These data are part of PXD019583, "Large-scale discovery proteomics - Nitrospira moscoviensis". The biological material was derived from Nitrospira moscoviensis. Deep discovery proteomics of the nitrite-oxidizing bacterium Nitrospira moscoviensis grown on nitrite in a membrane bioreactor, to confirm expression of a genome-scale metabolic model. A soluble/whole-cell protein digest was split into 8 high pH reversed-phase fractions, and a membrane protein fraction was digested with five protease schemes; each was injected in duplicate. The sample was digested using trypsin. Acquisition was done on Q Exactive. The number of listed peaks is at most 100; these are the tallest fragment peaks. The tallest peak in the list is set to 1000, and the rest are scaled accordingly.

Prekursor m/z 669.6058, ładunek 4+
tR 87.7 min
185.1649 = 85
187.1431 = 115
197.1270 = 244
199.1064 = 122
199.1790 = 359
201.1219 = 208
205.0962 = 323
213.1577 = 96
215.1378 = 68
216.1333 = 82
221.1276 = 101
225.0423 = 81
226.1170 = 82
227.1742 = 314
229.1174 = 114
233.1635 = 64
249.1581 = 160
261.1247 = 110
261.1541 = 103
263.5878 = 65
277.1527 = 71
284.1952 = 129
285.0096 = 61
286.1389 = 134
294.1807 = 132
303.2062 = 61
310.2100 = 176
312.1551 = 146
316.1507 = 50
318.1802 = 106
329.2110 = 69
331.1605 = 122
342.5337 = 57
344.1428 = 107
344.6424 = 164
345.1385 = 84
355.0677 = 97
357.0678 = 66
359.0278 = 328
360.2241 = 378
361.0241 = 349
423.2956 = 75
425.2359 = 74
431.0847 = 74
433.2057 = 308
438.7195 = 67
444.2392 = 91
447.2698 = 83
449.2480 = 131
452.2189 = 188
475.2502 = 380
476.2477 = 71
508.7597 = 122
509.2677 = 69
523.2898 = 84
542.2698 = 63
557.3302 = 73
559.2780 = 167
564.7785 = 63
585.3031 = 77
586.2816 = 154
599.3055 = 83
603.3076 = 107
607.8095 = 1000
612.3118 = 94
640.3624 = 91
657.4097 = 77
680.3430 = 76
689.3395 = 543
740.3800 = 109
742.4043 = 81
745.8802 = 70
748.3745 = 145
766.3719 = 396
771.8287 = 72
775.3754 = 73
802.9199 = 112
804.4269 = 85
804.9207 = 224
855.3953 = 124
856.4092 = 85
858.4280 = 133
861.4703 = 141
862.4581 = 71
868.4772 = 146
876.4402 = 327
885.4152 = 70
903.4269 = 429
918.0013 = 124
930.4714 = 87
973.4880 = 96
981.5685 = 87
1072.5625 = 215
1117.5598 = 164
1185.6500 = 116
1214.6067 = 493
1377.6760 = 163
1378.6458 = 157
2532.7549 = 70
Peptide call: FGIDISKDPVLIYPTLHYQN(deam)GGVK, probability 0.99
Chemical formula: C125H191N29O36
Monoisotopic mass: 2674.4007 Da
Share of listed intensity explained: 66%
Cleavages seen: 17 of 23
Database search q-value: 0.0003
Taxon: Nitrospira moscoviensis
Observed mass: 2674.394 Da
Matched peaks: y3 303.2062; y4 360.2241; y5 475.2502; y6 603.3076; y7 766.3719; y8 903.4269; y8^2 452.2189; y9^2 508.7597; y10 1117.5598; y10^2 559.2780; y11 1214.6067; y11^2 607.8095; y12 1377.6760; y12^2 689.3395; y13^2 745.8802; b2 205.0962; b3 318.1802; b4 433.2057; b8 876.4402; b8^2 438.7195; b9 973.4880; b10 1072.5625; b11 1185.6500; y6-NH3 586.2816; y12-H2O^2 680.3430; b8-H2O 858.4280; int(VL-CO) 185.1649; int(TL-CO) 187.1431; int(PV) 197.1270; int(PT) 199.1064; int(LI-CO) 199.1790; int(IS) 201.1219; int(VL) 213.1577; int(TL) 215.1378; int(SK) 216.1333; int(LI) 227.1742; int(ID) 229.1174; int(IY-CO) 249.1581; int(YP) 261.1247; int(IY) 277.1527; int(GID) 286.1389; int(PVL) 310.2100; int(DPV) 312.1551; int(DIS) 316.1507; int(SKD) 331.1605; int(PVLI) 423.2956; int(DPVL) 425.2359; int(PTLH) 449.2480; int(LHYQ) 542.2698; int(PTLHY) 612.3118